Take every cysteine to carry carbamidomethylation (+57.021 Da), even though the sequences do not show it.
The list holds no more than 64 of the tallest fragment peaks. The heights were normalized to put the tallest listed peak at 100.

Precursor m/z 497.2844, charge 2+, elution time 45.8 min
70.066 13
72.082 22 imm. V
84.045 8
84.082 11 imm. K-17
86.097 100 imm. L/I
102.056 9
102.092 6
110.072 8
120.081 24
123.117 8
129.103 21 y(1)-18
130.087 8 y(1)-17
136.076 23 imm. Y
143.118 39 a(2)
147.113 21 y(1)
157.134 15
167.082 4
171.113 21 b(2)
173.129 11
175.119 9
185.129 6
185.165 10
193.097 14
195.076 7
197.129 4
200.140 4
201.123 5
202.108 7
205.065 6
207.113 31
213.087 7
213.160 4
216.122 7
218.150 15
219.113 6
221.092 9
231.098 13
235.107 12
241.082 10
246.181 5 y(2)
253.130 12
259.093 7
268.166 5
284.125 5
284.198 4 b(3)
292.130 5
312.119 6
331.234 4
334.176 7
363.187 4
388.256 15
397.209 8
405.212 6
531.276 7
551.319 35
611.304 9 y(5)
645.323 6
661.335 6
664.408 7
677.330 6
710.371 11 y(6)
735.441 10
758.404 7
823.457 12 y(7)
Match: AVIVDSYVK
Confidence: very strong
Modifications: none
Formula: C46H76N10O14
Monoisotopic mass: 992.5542 Da
Share of listed intensity explained: 40%
Backbone bonds with an ion: 5 of 8
Apparently also in the isolation window: EEAIYGLAK/2 at m/z 497.27, with y(2) at 218.150; b(2) at 259.093; y(3) at 331.234; y(4) at 388.256; y(5) at 551.319; y(6) at 664.408; y(7) at 735.441

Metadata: Proteolysis: trypsin. Setup: Q Exactive HF-X, HCD.